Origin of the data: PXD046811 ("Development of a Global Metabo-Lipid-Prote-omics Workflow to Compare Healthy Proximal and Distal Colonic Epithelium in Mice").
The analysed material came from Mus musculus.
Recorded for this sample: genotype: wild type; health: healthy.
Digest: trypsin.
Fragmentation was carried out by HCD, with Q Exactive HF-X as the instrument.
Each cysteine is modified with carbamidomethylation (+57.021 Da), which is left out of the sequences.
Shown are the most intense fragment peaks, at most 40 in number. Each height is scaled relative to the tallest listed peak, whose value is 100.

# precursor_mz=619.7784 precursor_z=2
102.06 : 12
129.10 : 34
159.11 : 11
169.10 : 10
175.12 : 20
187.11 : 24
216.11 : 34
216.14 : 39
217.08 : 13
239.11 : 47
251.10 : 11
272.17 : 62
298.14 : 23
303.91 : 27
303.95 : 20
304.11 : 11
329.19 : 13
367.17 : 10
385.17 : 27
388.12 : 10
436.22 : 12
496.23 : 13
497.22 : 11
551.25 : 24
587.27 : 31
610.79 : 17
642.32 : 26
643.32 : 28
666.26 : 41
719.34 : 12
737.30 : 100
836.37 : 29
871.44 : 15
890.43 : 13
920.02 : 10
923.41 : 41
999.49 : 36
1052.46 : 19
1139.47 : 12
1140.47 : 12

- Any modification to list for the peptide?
  No, none.

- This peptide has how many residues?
  Peptide length = 12 residues.

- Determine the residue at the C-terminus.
  That is arginine (R).

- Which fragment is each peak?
  - 102.06: imm E
- 159.11: a2
- 169.10: b2-H2O
- 175.12: y1
- 187.11: b2
- 217.08: int(SE)
- 298.14: b3-H2O
- 304.11: int(SES)
- 385.17: b4-H2O
- 436.22: y4
- 551.25: y5
- 666.26: y6
- 737.30: y7
- 836.37: y8
- 923.41: y9
- 1052.46: y10
- 1139.47: y11
- 1140.47: y11 13C

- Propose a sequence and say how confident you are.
  VSESVADDSSSR
Confidence: very strong, 99%